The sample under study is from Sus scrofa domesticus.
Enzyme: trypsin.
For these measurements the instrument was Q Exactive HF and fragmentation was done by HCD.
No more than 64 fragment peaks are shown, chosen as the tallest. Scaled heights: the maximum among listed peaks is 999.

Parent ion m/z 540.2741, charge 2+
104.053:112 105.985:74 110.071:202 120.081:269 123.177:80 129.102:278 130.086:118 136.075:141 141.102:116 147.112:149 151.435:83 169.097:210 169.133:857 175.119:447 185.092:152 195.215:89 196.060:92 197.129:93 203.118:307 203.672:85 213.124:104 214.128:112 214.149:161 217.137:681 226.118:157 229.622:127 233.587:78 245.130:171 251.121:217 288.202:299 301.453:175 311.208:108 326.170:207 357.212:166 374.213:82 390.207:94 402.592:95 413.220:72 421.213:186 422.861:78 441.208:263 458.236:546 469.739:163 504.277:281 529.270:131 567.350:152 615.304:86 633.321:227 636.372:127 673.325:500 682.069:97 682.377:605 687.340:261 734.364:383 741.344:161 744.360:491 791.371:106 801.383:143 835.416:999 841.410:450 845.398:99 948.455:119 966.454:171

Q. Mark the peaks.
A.
175.12: y1
288.20: y2
504.28: y4
633.32: y5
734.36: y6
835.42: y7
966.45: y8
245.13: b2
615.30: y5-H2O
948.46: y8-H2O
217.14: a2
104.05: imm(M)

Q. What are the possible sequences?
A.
  LMTTESEIR [99%]

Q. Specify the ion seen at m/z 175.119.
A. What appears at m/z 175.119 is y1, namely the last residue (R), charge 1+.